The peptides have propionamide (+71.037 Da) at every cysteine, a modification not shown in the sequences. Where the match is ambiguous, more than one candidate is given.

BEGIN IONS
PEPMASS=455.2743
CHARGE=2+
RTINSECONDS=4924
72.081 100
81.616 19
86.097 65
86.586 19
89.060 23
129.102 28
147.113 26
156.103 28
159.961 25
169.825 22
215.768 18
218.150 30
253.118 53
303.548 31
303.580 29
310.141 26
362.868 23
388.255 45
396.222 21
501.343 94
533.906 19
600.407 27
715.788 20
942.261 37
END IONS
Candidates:
- (-17.03)-QTPVLIQK (prob. 95%)
Chemical formula: C42H72N10O12 | Explained intensity: 50% | Bonds covered: 4 of 7 | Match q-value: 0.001 | Protein: Serine protease inhibitor Kazal-type 1 (SPINK1, P00996) | Order not fixed by the main ion series: Q1-P3, I6-Q7
Annotated peaks: 72.081 = V immonium, 86.097 = L/I immonium, 129.102 = y(1)-H2O, 147.113 = y(1), 310.141 = b(3), 388.255 = y(3), 501.343 = y(4), 600.407 = y(5)

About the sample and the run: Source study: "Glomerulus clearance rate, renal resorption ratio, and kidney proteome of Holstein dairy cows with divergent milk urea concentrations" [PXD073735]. The sample was prepared from Bos taurus. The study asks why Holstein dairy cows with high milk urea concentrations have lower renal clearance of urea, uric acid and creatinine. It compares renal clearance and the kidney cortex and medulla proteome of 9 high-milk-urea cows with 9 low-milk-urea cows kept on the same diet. Recorded for this sample: strain: German Holstein; material: kidney cortex and medulla; medium: total mixed ration, 15% crude protein. The protease here was trypsin. The instrument in this experiment was Q Exactive HF.